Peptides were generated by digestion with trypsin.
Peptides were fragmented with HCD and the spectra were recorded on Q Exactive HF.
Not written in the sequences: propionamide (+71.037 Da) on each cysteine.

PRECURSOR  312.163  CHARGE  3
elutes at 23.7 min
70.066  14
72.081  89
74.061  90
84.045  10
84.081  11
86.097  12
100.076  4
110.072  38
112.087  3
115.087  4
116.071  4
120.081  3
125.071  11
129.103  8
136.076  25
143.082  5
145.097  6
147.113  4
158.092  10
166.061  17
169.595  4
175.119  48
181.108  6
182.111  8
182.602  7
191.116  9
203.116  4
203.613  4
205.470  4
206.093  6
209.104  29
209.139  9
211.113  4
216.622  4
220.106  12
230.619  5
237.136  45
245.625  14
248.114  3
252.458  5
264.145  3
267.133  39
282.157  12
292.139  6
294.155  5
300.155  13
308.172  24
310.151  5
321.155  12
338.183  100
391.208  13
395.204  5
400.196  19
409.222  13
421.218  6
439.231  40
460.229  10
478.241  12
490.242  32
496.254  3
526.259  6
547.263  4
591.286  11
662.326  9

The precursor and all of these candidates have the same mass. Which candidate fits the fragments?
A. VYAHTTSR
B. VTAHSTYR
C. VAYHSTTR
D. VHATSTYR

Selected: D, VHATSTYR.

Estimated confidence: 0.99
Assigned peaks: Imm-V 72.081 | Imm-T 74.061 | Imm-H 110.072 | Imm-R-NH3 112.087 | Imm-Y 136.076 | y1-NH3 158.092 | y2++ 169.595 | y1 175.119 | internal HA-CO 181.108 | internal HA 209.104 | a2 209.139 | y3-H2O++ 211.113 | b2 237.136 | internal HAT-H2O 292.139 | b3 308.172 | internal HAT 310.151 | y2-NH3 321.155 | y2 338.183 | b4-H2O 391.208 | b4 409.222 | y3-H2O 421.218 | y3 439.231 | b5-H2O 478.241 | b5 496.254 | y4 526.259